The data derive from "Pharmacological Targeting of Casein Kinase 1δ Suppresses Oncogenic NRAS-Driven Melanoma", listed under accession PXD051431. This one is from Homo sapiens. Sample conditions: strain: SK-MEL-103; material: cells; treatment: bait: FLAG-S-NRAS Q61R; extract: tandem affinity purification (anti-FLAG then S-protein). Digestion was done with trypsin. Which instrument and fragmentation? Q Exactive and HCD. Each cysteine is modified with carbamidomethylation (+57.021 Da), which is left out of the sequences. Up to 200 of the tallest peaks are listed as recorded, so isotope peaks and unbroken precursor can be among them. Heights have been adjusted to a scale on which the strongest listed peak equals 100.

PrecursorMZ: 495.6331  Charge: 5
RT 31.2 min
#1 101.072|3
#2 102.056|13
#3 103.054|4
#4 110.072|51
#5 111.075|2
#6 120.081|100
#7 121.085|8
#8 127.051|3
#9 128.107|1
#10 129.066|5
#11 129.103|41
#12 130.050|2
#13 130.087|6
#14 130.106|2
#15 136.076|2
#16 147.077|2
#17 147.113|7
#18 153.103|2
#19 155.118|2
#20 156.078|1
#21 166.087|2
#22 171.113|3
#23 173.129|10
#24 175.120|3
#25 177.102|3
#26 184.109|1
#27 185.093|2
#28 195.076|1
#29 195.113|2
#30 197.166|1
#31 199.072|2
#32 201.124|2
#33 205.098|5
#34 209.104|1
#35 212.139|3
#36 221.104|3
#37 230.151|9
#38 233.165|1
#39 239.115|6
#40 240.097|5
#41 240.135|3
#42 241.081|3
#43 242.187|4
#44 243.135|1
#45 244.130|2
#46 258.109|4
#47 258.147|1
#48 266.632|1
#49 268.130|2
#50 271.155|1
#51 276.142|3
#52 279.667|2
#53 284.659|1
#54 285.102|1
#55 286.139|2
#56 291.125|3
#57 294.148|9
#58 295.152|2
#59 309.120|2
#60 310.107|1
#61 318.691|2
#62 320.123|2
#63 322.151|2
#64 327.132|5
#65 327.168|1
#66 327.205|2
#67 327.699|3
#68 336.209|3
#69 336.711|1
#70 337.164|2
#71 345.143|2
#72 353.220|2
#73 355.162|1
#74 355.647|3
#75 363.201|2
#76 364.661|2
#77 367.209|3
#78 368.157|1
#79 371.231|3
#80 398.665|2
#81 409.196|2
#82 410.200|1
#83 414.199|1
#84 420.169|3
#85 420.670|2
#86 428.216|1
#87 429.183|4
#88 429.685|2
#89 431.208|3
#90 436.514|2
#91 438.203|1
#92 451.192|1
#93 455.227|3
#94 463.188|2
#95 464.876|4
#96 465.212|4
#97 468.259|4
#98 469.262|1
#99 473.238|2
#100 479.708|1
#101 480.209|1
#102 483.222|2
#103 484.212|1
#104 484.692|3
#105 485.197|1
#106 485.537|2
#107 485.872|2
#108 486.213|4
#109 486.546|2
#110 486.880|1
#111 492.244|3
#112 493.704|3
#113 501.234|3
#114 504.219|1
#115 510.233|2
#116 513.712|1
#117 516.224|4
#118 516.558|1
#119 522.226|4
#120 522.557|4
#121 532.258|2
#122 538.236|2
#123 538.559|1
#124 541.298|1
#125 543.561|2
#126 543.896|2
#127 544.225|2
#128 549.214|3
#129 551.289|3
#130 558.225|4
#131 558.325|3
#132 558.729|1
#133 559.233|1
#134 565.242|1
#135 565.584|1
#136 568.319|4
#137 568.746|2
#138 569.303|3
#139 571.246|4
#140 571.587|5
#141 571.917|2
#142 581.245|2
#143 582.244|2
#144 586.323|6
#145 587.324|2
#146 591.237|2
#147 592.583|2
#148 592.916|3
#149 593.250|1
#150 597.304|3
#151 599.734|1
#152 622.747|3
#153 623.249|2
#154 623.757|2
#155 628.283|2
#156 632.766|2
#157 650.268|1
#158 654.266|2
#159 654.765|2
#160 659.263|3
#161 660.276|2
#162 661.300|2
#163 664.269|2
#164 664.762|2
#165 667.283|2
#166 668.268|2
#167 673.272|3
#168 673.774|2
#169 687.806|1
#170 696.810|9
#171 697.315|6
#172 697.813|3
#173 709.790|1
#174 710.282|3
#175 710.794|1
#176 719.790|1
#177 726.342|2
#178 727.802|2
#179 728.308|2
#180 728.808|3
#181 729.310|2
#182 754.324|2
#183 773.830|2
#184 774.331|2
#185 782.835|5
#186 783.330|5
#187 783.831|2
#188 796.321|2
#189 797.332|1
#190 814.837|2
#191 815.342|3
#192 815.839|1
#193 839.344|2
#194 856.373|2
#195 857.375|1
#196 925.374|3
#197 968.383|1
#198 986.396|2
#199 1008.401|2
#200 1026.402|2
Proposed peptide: LKEQSIFGDHRDEEEETHM[Oxidation]K
Confidence: secure
Modifications: oxidation on M19 | Monoisotopic mass: 2473.1180 Da | Bonds covered: 12 of 19 | From protein: Drebrin (DBN1, Q16643) | Protein positions: 251-270 | Species: Homo sapiens | Neutral mass: 2473.129 Da | Order not shown by the fragments: L1-K2, Q4-S5, G8-D9, R11-E15
Fragment ions:
m/z 101.072: immonium Q
m/z 102.056: immonium E
m/z 110.072: immonium H
m/z 111.075: immonium H 13C
m/z 120.081: immonium F
m/z 121.085: immonium F 13C
m/z 129.103: y1-H2O
m/z 130.087: y1-NH3
m/z 130.106: y1-H2O 13C
m/z 147.113: y1
m/z 173.129: internal-SI-CO
m/z 177.102: internal-FG-CO
m/z 201.124: internal-SI
m/z 205.098: internal-FG
m/z 221.104: y5 3+
m/z 230.151: y2-CH4SO
m/z 239.115: internal-TH
m/z 240.097: internal-EQ-H2O
m/z 240.135: internal-KE-H2O
m/z 242.187: b2
m/z 258.109: internal-EQ
m/z 258.147: internal-KE
m/z 266.632: y4 2+
m/z 284.659: b5-H2O 2+
m/z 285.102: internal-HM[Oxidation]
m/z 294.148: y2
m/z 295.152: y2 13C
m/z 320.123: internal-FGD
m/z 322.151: y5-H2O 2+
m/z 327.132: internal-EQS-H2O
m/z 345.143: internal-EQS
m/z 353.220: b3-H2O
m/z 367.209: y3-CH4SO
m/z 368.157: internal-ETH
m/z 371.231: b3
m/z 409.196: internal-DHR
m/z 431.208: y3
m/z 451.192: y7-H2O 2+
m/z 468.259: y4-CH4SO
m/z 469.262: y4-CH4SO 13C
m/z 473.238: internal-KEQS
m/z 486.213: y11 3+
m/z 486.546: y11 3+ 13C
m/z 486.880: y11 3+ 13C2
m/z 532.258: y4
m/z 538.236: internal-HRDE
m/z 543.561: y13 3+
m/z 543.896: y13 3+ 13C
m/z 544.225: y13 3+ 13C2
m/z 558.325: a5
m/z 586.323: b5
m/z 587.324: b5 13C
m/z 592.583: y14 3+
m/z 592.916: y14 3+ 13C
m/z 593.250: y14 3+ 13C2
m/z 597.304: y5-CH4SO
m/z 628.283: y10-CH4SO 2+
m/z 660.276: y10 2+
m/z 661.300: y5
m/z 696.810: y11-CH4SO 2+
m/z 697.315: y11-CH4SO 2+ 13C
m/z 697.813: y11-CH4SO 2+ 13C2
m/z 726.342: y6-CH4SO
m/z 728.808: y11 2+
m/z 729.310: y11 2+ 13C
m/z 782.835: y13-CH4SO 2+
m/z 783.330: y13-CH4SO 2+ 13C
m/z 783.831: y13-CH4SO 2+ 13C2
m/z 814.837: y13 2+
m/z 815.342: y13 2+ 13C
m/z 815.839: y13 2+ 13C2